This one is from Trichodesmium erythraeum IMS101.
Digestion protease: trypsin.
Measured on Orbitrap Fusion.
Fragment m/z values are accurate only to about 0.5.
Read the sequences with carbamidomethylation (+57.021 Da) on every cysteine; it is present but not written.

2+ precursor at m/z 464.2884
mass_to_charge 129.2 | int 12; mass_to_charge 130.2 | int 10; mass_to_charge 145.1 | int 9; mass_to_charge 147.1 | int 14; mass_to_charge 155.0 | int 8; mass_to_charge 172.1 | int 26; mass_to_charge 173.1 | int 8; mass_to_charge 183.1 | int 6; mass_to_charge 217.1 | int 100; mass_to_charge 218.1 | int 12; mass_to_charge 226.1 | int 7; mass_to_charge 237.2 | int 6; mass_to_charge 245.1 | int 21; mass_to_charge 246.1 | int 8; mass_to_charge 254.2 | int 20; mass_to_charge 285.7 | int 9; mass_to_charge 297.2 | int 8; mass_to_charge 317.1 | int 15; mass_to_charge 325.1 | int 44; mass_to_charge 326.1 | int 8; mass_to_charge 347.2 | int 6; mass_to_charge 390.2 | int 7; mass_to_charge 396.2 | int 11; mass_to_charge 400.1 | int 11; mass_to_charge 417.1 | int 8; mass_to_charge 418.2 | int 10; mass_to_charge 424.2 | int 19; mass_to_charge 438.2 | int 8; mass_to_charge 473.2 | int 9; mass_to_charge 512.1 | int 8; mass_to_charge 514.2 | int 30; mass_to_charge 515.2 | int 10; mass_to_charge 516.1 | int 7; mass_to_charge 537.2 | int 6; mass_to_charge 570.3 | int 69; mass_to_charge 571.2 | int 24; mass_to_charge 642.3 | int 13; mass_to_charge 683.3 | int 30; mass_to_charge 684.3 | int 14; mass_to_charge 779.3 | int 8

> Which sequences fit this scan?
MILPGVAVK, probability 0.99

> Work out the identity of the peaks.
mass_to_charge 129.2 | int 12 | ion none; mass_to_charge 130.2 | int 10 | ion none; mass_to_charge 145.1 | int 9 | ion none; mass_to_charge 147.1 | int 14 | ion y1; mass_to_charge 155.0 | int 8 | ion none; mass_to_charge 172.1 | int 26 | ion none; mass_to_charge 173.1 | int 8 | ion none; mass_to_charge 183.1 | int 6 | ion none; mass_to_charge 217.1 | int 100 | ion a2; mass_to_charge 218.1 | int 12 | ion none; mass_to_charge 226.1 | int 7 | ion none; mass_to_charge 237.2 | int 6 | ion y5^2; mass_to_charge 245.1 | int 21 | ion b2; mass_to_charge 246.1 | int 8 | ion y2; mass_to_charge 254.2 | int 20 | ion none; mass_to_charge 285.7 | int 9 | ion y6^2; mass_to_charge 297.2 | int 8 | ion none; mass_to_charge 317.1 | int 15 | ion y3; mass_to_charge 325.1 | int 44 | ion none; mass_to_charge 326.1 | int 8 | ion none; mass_to_charge 347.2 | int 6 | ion none; mass_to_charge 390.2 | int 7 | ion none; mass_to_charge 396.2 | int 11 | ion none; mass_to_charge 400.1 | int 11 | ion none; mass_to_charge 417.1 | int 8 | ion none; mass_to_charge 418.2 | int 10 | ion none; mass_to_charge 424.2 | int 19 | ion none; mass_to_charge 438.2 | int 8 | ion none; mass_to_charge 473.2 | int 9 | ion y5; mass_to_charge 512.1 | int 8 | ion none; mass_to_charge 514.2 | int 30 | ion none; mass_to_charge 515.2 | int 10 | ion none; mass_to_charge 516.1 | int 7 | ion none; mass_to_charge 537.2 | int 6 | ion none; mass_to_charge 570.3 | int 69 | ion y6; mass_to_charge 571.2 | int 24 | ion y6 M+1; mass_to_charge 642.3 | int 13 | ion none; mass_to_charge 683.3 | int 30 | ion y7; mass_to_charge 684.3 | int 14 | ion y7 M+1; mass_to_charge 779.3 | int 8 | ion none

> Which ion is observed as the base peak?
The annotation at m/z 217.1 is a2, which stands for the first 2 residues (MI), charge 1+, minus CO.

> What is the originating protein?
DUF3252 domain-containing protein (Tery_1164, Q116P9), residues 1 to 9.

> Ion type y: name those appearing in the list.
y1, y2, y3, y5, y6 and y7.

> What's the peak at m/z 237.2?
The peak at m/z 237.2 comes from y5^2, that is, the last 5 residues (GVAVK), charge 2+.